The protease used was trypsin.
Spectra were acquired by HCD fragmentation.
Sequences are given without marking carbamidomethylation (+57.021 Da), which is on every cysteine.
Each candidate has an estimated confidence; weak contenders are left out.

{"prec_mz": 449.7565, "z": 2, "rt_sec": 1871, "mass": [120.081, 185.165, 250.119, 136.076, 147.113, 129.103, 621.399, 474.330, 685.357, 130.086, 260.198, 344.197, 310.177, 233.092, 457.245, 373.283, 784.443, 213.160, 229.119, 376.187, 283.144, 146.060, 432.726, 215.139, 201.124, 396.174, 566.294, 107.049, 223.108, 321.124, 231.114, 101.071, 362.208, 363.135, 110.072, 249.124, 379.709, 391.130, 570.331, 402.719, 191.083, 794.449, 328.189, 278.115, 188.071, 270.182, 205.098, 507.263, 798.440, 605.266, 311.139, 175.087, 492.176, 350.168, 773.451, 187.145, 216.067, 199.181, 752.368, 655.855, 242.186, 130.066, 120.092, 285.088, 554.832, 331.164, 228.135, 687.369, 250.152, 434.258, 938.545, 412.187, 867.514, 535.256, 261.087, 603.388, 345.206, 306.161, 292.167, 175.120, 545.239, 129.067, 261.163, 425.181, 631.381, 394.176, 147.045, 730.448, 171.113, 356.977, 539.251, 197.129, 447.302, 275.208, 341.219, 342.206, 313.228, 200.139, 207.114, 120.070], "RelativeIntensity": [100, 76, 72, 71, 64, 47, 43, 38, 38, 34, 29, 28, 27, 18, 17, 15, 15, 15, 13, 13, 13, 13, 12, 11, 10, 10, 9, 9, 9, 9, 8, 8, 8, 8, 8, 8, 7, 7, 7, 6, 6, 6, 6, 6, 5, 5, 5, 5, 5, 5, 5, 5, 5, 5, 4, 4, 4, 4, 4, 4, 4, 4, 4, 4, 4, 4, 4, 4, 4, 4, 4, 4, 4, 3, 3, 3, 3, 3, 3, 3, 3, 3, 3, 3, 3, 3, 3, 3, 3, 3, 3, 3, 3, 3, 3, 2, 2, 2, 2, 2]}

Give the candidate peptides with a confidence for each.
1) NYFTLIK 0.98

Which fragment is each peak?
147.113 [y1]; 260.198 [y2]; 373.283 [y3]; 474.330 [y4]; 621.399 [y5]; 278.115 [b2]; 425.181 [b3]; 129.103 [y1-18]; 130.086 [y1-17]; 242.186 [y2-18]; 603.388 [y5-18]; 261.087 [b2-17]; 250.119 [a2]; 187.145 [int(TL-28)]; 197.129 [int(TL-18)]; 215.139 [int(TL)]; 231.114 [int(FT-18)]; 249.124 [int(FT)]; 283.144 [int(YF-28)]; 311.139 [int(YF)]; 344.197 [int(FTL-18)]; 362.208 [int(FTL)]; 394.176 [int(YFT-18)]; 412.187 [int(YFT)]; 120.081 [imm F]; 136.076 [imm Y]

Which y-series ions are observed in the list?
y1, y2, y3, y4 and y5.

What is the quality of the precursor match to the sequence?
The deviation from the calculated m/z of 449.7553 is +2.7 ppm.

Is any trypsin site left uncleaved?
It has none.

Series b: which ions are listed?
b2 and b3.